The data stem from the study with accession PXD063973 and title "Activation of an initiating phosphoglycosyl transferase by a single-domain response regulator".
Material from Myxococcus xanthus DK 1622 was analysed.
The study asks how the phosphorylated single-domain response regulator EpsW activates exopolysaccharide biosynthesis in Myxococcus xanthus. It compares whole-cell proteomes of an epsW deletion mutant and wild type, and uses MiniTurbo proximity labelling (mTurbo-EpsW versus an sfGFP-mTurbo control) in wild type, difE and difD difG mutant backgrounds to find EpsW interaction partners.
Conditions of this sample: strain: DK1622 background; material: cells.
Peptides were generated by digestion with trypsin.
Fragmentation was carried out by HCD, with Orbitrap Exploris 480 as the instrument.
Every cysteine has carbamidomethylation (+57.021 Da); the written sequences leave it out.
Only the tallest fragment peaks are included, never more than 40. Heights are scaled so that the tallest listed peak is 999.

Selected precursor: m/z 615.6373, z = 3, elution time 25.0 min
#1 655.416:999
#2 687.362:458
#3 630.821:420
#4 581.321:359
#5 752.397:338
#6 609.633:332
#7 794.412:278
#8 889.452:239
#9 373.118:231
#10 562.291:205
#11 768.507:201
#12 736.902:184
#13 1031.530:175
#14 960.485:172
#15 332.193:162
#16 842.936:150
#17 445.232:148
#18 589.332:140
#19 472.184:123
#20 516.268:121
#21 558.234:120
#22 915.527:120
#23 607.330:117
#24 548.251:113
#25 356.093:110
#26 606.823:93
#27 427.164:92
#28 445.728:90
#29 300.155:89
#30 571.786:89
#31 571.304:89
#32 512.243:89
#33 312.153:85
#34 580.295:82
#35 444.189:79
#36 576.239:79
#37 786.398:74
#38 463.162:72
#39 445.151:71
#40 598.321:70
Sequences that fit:
- CPDVLTQAAHYETLAR	0.99
Mods: only the fixed ones | Elemental formula: C79H125N23O26S | Calculated monoisotopic mass: 1843.8887 Da | Precursor error: +0.8 ppm | Matched intensity: 56% | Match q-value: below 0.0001 | Protein: Polyketide synthase type I (MXAN_4526, Q1D3S9) | Residues: 1074-1089 | Observed mass: 1843.890 Da
Annotation: int(PDV) at 312.153, b3 at 373.118, a4 at 444.189, y7²⁺ at 445.232, b4 at 472.184, y9²⁺ at 516.268, y15³⁺ at 562.291, y10-NH3²⁺ at 571.786, y10²⁺ at 580.295, y5 at 589.332, parent-H2O³⁺ at 609.633, y11²⁺ at 630.821, y12²⁺ at 687.362, y13²⁺ at 736.902, y6 at 752.397, y14²⁺ at 794.412, y15²⁺ at 842.936, y7 at 889.452, y8 at 960.485, y9 at 1031.530